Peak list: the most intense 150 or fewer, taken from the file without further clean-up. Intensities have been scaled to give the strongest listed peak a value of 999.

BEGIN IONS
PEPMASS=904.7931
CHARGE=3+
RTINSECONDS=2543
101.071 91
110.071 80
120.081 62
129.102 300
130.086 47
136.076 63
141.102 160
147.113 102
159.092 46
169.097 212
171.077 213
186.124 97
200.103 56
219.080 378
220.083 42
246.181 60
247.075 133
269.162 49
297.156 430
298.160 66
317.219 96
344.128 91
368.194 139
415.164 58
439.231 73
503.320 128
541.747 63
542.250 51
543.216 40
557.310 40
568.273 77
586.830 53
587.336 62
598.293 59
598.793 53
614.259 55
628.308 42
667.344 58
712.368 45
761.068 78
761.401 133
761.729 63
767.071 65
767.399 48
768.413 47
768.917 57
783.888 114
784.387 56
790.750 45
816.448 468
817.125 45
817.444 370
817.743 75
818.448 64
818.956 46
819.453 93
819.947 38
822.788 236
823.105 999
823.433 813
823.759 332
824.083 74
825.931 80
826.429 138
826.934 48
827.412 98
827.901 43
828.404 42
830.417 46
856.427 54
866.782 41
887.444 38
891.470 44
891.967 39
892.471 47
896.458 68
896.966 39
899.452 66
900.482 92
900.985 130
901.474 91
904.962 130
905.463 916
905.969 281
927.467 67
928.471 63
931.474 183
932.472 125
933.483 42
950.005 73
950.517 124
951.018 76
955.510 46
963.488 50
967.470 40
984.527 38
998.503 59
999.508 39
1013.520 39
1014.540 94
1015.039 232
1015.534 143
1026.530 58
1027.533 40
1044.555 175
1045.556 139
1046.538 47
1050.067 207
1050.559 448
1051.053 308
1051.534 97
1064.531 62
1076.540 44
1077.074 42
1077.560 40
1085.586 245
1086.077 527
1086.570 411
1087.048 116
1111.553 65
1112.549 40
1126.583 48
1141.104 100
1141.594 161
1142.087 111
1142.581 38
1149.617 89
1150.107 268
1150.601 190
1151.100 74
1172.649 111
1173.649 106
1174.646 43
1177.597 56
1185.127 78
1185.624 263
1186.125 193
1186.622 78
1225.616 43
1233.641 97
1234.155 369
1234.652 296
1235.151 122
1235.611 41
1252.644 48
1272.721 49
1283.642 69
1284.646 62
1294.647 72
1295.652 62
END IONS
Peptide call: DMPAQAAEVYHDLVKLDPTDSVAVK
Conf.: near certain, 99%
Modified residues: none | Molecular formula: C119H190N30O40S | Monoisotopic mass: 2711.3476 Da | Precursor mass error: +3.6 ppm | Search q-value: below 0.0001 | Neutral mass: 2711.357 Da
Labelled peaks:
816.448,y8+
297.156,internal-PAQ
219.080,a2+
817.444,y8+ isotope
129.102,y1-H2O+
1085.586,y20++
1050.067,y19++
931.474,y9+
1044.555,y10+
1045.556,y10+ isotope
368.194,internal-PAQA
247.075,b2+
900.985,y16++ isotope
503.320,y5+
932.472,y9+ isotope
1172.649,y11+
1173.649,y11+ isotope
147.113,y1+
1141.104,y21-NH3++
1233.641,y23++
317.219,y3+
1014.540,y18++
900.482,y16++
101.071,Q immonium
344.128,b3+
1149.617,y21++
110.071,H immonium
1185.127,y22++
568.273,internal-PAQAAE
950.005,y17++
439.231,internal-PAQAA
1283.642,b24++
298.160,internal-PAQ isotope
818.448,y8+ 2nd isotope
136.076,Y immonium
587.336,y11++ isotope
246.181,y2+
415.164,b4+
614.259,b6+
586.830,y11++
892.471,y16-H2O++ 2nd isotope
130.086,y1-NH3+
891.470,y16-H2O++
1174.646,y11+ 2nd isotope
220.083,a2+ isotope
1077.074,y20-NH3++
933.483,y9+ 2nd isotope
543.216,b5+
891.967,y16-H2O++ isotope

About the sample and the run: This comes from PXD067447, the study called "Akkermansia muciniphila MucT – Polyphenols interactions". The analysed material came from Akkermansia muciniphila ATCC BAA-835. Sample conditions: strain: MucT (ATCC BAA-835); material: cells; medium: basal medium; treatment: vehicle control; time: 21 h. Enzyme: trypsin. For these measurements the instrument was Orbitrap Exploris 480 and fragmentation was done by HCD.